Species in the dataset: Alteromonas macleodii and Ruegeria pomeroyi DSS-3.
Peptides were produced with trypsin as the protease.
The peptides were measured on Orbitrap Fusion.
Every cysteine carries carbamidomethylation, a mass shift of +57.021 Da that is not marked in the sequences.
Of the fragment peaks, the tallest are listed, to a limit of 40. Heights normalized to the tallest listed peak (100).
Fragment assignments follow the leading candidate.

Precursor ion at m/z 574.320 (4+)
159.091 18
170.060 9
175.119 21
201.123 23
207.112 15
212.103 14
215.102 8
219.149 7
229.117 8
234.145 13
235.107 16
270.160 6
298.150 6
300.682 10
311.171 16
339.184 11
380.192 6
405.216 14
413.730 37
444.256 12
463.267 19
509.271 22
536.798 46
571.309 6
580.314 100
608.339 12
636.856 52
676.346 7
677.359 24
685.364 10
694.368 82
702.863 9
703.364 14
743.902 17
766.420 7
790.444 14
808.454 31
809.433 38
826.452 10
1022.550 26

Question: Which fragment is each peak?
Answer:
175.119	y1 +R
444.256	y4 +PAT
300.682	y5++ +R
826.452	y7 +PE
413.730	y7++
463.267	y8++ +V
536.798	y9++ +F
580.314	y10++ +S
636.856	y11++ +L
694.368	y12++ +D
743.902	y13++ +V
509.271	b5
608.339	b6 +V
808.454	b8 +SL
1022.550	b10 +VD
809.433	y7-NH3
405.216	y7-NH3++
571.309	y10-H2O++
685.364	y12-H2O++
677.359	b7-H2O
790.444	b8-H2O
201.123	internal-SL
207.112	internal-SF-CO
212.103	internal-PN
215.102	internal-VD
229.117	internal-DL
235.107	internal-SF
311.171	internal-PNV

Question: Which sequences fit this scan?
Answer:
  VPTPNVSLVDLSFVPERPATR - 98%

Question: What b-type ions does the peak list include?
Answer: b5, b6, b8 and b10.

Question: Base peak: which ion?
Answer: The ion observed at m/z 580.314 is y10++. It represents the last 10 residues (SFVPERPATR), charge 2+.

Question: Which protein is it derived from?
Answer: Glyceraldehyde-3-phosphate dehydrogenase (gap-1, Q5LVK0, Ruegeria pomeroyi), residues 233 to 253.